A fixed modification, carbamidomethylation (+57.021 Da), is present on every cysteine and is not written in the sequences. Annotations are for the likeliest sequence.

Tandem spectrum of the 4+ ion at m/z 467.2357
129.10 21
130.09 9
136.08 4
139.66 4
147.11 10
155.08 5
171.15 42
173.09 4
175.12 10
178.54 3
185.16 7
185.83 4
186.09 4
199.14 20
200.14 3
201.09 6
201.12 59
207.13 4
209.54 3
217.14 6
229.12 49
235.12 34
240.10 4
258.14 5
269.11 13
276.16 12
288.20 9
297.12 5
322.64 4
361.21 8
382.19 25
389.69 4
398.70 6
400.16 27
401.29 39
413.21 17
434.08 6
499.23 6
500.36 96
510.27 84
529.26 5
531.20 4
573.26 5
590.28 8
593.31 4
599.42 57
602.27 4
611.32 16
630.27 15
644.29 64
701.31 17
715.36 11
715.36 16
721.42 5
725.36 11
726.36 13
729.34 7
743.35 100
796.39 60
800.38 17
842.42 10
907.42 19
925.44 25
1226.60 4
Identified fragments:
147.11 → y1 +K
276.16 → y2 +E
413.21 → y3 +H
510.27 → y4 +P
611.32 → y5 +T
725.36 → y6 +N
796.39 → y7 +A
398.70 → y7^2
925.44 → y8 +E
382.19 → b3 +IMH
529.26 → b4 +F
644.29 → b5 +D
322.64 → b5^2
743.35 → b6 +V
842.42 → b7 +V
129.10 → y1-H2O
130.09 → y1-NH3
258.14 → y2-H2O
389.69 → y7-H2O^2
907.42 → y8-H2O
217.14 → a2
715.36 → a6
171.15 → int(VV-CO)
173.09 → int(EA-CO)
186.09 → int(AN)
199.14 → int(VV)
201.09 → int(EA)
201.12 → int(VE-CO)
207.13 → int(PH-CO)
229.12 → int(VE)
235.12 → int(PH)
269.11 → int(MH)
400.16 → int(HFD)
499.23 → int(HFDV)
531.20 → int(MHFD)
Candidate: IMHFDVVVEANTPHEK
Confidence: 99%
Other contenders: n/a
Modified residues: none; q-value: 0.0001; Protein's organism: Nitrososphaera viennensis; Measured neutral mass: 1864.914 Da; Stretches of unproven order: I1-H3

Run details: Sample: Nitrososphaera viennensis EN76. Experimental condition: strain: EN76; material: cells; treatment: copper limitation (TETA chelator); time: 13 days; extract: TRIzol protein extract. The digestion used trypsin. Which instrument? Q Exactive Plus. Fragment peaks have been charge-reduced to 1+ wherever their charge could be determined.